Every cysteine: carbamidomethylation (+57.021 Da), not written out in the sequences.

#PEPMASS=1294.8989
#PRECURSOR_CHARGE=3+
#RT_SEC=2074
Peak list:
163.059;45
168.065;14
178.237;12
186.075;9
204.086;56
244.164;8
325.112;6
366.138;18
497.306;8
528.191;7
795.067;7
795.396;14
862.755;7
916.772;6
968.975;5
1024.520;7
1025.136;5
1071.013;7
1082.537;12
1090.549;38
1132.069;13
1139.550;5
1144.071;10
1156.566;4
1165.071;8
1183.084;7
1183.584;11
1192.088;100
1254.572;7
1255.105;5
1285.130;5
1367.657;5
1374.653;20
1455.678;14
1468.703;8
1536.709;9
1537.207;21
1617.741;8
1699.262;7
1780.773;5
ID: GGKLEN(+1702.58)LTLDDNHFEGPVPK [strong, 90%]
Modified residues: an N-glycan of composition HexNAc2Hex8 on N6
Mass error: +0.7 ppm
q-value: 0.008
Ions assigned:
| m/z | ion |
|---|---|
| 168.065 | ox HexNAc-2H2O |
| 186.075 | ox HexNAc-H2O |
| 204.086 | ox HexNAc |
| 244.164 | y2 |
| 366.138 | ox HexHexNAc |
| 497.306 | y5 |
| 528.191 | ox Hex2HexNAc |
| 795.067 | Y1^3 |
| 795.396 | Y1^3 iso1 |
| 862.755 | Y2^3 |
| 916.772 | Y3^3 |
| 968.975 | b18^2 |
| 1024.520 | y9 |
| 1090.549 | Y0^2 |
| 1139.550 | y10 |
| 1192.088 | Y1^2 |
| 1254.572 | y11 |
| 1367.657 | y12 |
| 1374.653 | Y3^2 |
| 1455.678 | Y4^2 |
| 1468.703 | y13 |
| 1536.709 | Y5^2 |
| 1537.207 | Y5^2 iso1 |

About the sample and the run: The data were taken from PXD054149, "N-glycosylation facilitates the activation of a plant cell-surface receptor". The sample originates from Arabidopsis thaliana. Sample details: material: seedlings, MIK2-HA gel band; genotype: 35S::MIK2-HA overexpression; time: 2 weeks; medium: 1/2 MS plates; extract: anti-HA immunoprecipitation, in-gel trypsin digest. Peptides were produced with trypsin as the protease. MS instrument: Orbitrap Fusion Lumos | fragmentation: HCD.